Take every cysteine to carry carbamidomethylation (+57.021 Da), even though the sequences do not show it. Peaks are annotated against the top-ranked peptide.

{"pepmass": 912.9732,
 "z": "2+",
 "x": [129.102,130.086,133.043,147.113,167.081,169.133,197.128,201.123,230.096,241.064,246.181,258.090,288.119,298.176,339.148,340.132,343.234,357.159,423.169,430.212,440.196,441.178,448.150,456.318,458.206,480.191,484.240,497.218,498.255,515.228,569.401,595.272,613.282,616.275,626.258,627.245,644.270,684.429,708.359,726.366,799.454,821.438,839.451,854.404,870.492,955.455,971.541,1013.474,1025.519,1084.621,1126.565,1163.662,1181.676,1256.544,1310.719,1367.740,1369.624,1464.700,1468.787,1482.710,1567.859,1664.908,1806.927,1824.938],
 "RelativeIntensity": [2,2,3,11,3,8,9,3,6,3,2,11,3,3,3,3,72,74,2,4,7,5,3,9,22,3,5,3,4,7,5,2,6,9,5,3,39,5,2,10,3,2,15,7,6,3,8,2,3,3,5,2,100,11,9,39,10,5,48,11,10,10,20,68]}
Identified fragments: 147.113: y1 +K, 246.181: y2 +V, 343.234: y3 +P, 456.318: y4 +I, 569.401: y5 +I, 684.429: y6 +D, 799.454: y7 +D, 870.492: y8 +A, 971.541: y9 +T, 1084.621: y10 +L, 1181.676: y11 +P, 1310.719: y12 +E, 1367.740: y13 +G, 1468.787: y14 +T, 1567.859: y15 +V, 1664.908: y16 +P, 258.090: b2 +CP, 357.159: b3 +V, 458.206: b4 +T, 515.228: b5 +G, 644.270: b6 +E, 854.404: b8 +PL, 955.455: b9 +T, 1256.544: b12 +ADD, 1369.624: b13 +I, 1482.710: b14 +I, 129.102: y1-H2O, 130.086: y1-NH3, 1163.662: y11-H2O, 339.148: b3-H2O, 440.196: b4-H2O, 497.218: b5-H2O, 626.258: b6-H2O, 1464.700: b14-H2O, 133.043: a1, 230.096: a2, 430.212: a4, 616.275: a6, 1824.938: p, 169.133: internal PV-CO, 197.128: internal PV, 201.123: internal VT, 288.119: internal TGE, 298.176: internal PVT, 484.240: internal PVTGE, 498.255: internal PLTAD, 613.282: internal PLTADD
Rank 1: CPVTGEPLTADDIIPVK
Conf.: 0.99
Runners-up: none
Share of listed intensity explained: 89%; Residues the ladder does not order: none

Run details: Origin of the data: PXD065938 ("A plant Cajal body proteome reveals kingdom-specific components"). Sampled organism(s): Nicotiana benthamiana. The sample: material: leaf nuclear fractions and isolated Cajal bodies; extract: fluorescence-activated sorted nuclei and particles, crosslink reversed; method: label-free, Orbitrap Exploris 480, top20 HCD; pooled peak list. The digest was prepared with trypsin. Peaks come from MaxQuant's processed lists, in which most multiply charged fragments are given as 1+.